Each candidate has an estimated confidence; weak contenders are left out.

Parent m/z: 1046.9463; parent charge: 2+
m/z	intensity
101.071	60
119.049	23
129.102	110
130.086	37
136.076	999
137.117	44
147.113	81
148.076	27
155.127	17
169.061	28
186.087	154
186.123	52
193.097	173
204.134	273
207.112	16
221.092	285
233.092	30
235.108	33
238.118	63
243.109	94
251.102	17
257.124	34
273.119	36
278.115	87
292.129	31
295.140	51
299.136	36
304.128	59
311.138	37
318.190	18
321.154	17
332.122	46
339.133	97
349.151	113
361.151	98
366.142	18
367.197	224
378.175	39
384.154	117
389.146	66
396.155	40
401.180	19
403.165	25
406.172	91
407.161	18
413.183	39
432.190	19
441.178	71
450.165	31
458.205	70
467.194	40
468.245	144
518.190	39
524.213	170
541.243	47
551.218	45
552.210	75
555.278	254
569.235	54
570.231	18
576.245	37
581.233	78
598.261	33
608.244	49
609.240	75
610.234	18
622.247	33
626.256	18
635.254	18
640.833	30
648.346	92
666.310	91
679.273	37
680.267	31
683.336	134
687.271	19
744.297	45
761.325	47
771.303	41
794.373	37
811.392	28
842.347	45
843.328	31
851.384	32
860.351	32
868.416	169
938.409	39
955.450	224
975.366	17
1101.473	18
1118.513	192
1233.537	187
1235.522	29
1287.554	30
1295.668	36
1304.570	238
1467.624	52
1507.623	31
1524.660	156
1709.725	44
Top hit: YGYGQGYADYSGQQSTYGK [99%]
Mods: none | Chemical formula: C93H125N23O33 | Calculated mass: 2091.8810 Da | Share of listed intensity explained: 75% | Bonds covered: 17 of 18 | Source protein: Heterogeneous nuclear ribonucleoprotein D-like (HNRNPDL, O14979) | Protein positions: 387-405 | Organism: Homo sapiens | Measured neutral mass: 2091.878 Da
Matched peaks:
  101.071 imm Q
  129.102 y1-H2O
  130.086 y1-NH3
  136.076 imm Y
  147.113 y1
  186.087 internal GQ
  186.123 y2-H2O
  193.097 a2
  204.134 y2
  207.112 internal YA-CO
  221.092 b2
  233.092 internal YS-H2O
  235.108 internal YA
  243.109 internal GQG
  251.102 internal YS
  257.124 internal QQ
  273.119 internal SGQ
  278.115 internal GYG
  292.129 internal GYA
  349.151 internal YGQ
  366.142 b3-H2O
  367.197 y3
  384.154 b3
  401.180 internal SGQQ
  406.172 internal GYGQ
  413.183 a4
  441.178 b4
  468.245 y4
  541.243 a5
  551.218 b5-H2O
  552.210 b5-NH3
  555.278 y5
  569.235 b5
  598.261 a6
  608.244 b6-H2O
  626.256 b6
  666.310 y6-NH3
  683.336 y6
  771.303 b7-H2O
  794.373 y7-NH3
  811.392 y7
  842.347 b8-H2O
  843.328 b8-NH3
  851.384 y8-NH3
  860.351 b8
  868.416 y8
  955.450 y9
  1101.473 y10-NH3
  1118.513 y10
  1233.537 y11
  1287.554 y12-NH3
  1304.570 y12
  1467.624 y13
  1507.623 y14-NH3
  1524.660 y14
  1709.725 y16

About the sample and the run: The sample comes from Homo sapiens. Peptide fragmentation: HCD.